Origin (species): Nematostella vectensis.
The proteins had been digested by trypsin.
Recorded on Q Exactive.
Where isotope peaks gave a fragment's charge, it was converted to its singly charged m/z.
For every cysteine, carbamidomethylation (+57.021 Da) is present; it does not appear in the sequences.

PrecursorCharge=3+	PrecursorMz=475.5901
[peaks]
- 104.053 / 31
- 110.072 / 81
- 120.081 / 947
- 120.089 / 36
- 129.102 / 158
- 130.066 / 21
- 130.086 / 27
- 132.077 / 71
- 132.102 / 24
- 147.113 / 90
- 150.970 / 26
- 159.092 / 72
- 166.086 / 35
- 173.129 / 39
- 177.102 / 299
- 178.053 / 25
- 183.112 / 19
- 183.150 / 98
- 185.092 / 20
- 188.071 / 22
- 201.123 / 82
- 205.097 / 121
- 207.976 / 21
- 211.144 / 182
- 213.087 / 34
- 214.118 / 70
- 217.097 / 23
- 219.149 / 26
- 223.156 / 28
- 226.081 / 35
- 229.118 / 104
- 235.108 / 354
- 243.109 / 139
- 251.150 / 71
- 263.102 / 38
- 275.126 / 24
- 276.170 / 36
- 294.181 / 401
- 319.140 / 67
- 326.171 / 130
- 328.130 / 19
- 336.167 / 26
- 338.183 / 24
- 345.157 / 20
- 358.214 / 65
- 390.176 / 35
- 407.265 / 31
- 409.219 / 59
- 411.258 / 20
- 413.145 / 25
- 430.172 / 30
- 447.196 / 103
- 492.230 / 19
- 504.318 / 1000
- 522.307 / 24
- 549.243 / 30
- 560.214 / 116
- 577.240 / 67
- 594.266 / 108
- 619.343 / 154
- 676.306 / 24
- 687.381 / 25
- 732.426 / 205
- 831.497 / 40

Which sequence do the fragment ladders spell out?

Precursor record: m/z 475.5901 | charge 3+ | neutral mass 1423.748 Da.

Reading from the C-terminal end, the y series starts at water plus a proton (19.018):
y1 147.113: +128.095 = K
y2 294.181: +147.068 = F
y3 407.265: +113.084 = L/I
y4 504.318: +97.053 = P
y5 619.343: +115.025 = D
y6 732.426: +113.083 = L/I
y7 831.497: +99.071 = V
Taking the last y ion from MH+ leaves 593.26 = an unassigned stretch

b series from the N-terminal end, starting value H+ (1.007):
b2 205.097: +204.090 = perhaps F + G (order unknown)
b3 319.140: +114.043 = N
b4 447.196: +128.056 = Q
b5 594.266: +147.070 = F

These singly charged ions give only part of the sequence: <gap 204.090>NQFVLDPLFK. L = Leu or Ile.

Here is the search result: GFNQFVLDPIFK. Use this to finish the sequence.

204.090 = GF (calculated 204.090)
Peptide mass: 1423.750 Da (calculated).

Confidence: firm
Ion assignments: 120.08: imm. F; 129.10: y_1-H2O; 130.09: y_1-NH3; 147.11: y_1; 177.10: a_2; 183.15: int. PI-CO; 185.09: int. DP-CO; 201.12: int. LD-CO; 205.10: b_2; 211.14: int. PI; 213.09: int. DP; 229.12: int. LD; 243.11: int. NQ; 276.17: y_2-H2O; 294.18: y_2; 319.14: b_3; 326.17: int. LDP; 358.21: int. PIF; 390.18: int. FNQ; 407.27: y_3; 430.17: b_4-NH3; 447.20: b_4; 504.32: y_4; 577.24: b_5-NH3; 594.27: b_5; 619.34: y_5; 676.31: b_6-NH3; 732.43: y_6; 831.50: y_7